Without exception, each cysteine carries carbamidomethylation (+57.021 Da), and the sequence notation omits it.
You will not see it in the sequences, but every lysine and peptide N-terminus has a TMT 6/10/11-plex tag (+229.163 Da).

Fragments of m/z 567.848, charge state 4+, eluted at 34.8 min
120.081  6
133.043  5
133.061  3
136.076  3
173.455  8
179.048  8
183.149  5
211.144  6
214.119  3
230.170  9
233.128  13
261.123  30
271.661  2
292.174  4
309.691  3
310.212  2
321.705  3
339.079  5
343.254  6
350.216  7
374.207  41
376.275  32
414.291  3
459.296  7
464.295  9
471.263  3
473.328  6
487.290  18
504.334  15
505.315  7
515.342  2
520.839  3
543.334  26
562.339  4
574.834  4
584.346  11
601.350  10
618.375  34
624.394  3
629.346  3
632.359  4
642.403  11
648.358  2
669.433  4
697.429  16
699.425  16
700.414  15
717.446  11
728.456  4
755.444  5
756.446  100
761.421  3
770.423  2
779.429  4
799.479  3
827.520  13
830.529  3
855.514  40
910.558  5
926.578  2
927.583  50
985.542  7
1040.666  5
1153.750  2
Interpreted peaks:
m/z 756.446: b6
m/z 927.583: y6
m/z 374.207: internal PYL
m/z 855.514: b7
m/z 618.375: y3
m/z 376.275: y1
m/z 261.123: internal PY
m/z 543.334: b3
m/z 487.290: internal PYLL
m/z 697.429: internal PYLLPL
m/z 699.425: b5
m/z 700.414: y4-NH3
m/z 504.334: y2
m/z 827.520: a7
m/z 233.128: internal PY-CO
m/z 717.446: y4
m/z 584.346: internal PYLLP
m/z 642.403: b4
m/z 601.350: y3-NH3
m/z 230.170: cleaved tag
m/z 464.295: y6²⁺
m/z 343.254: b1
m/z 211.144: internal LP
m/z 1040.666: y7
m/z 910.558: y6-NH3
m/z 183.149: internal LP-CO
m/z 624.394: b4-H2O
m/z 414.291: b2
m/z 830.529: y5
m/z 309.691: y3²⁺
m/z 136.076: imm. Y
m/z 520.839: y7²⁺
m/z 214.119: internal VN
m/z 515.342: a3
m/z 310.212: internal PLV
m/z 1153.750: y8
Likeliest peptide: IAEVGGVPYLLPLVNQK 99%
Modified residues: only the fixed ones
Molecular formula: C101[13C]8H180N22[15N]2O27
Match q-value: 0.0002
Taxon: Homo sapiens
Measured neutral mass: 2267.363 Da
Order taken from the database: P8-Y9

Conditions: Sample origin: Homo sapiens. Conditions of this sample: material: sperm from semen; clinical group: normal. The sample was digested using trypsin. Fragmentation by HCD; spectra measured on Orbitrap Fusion.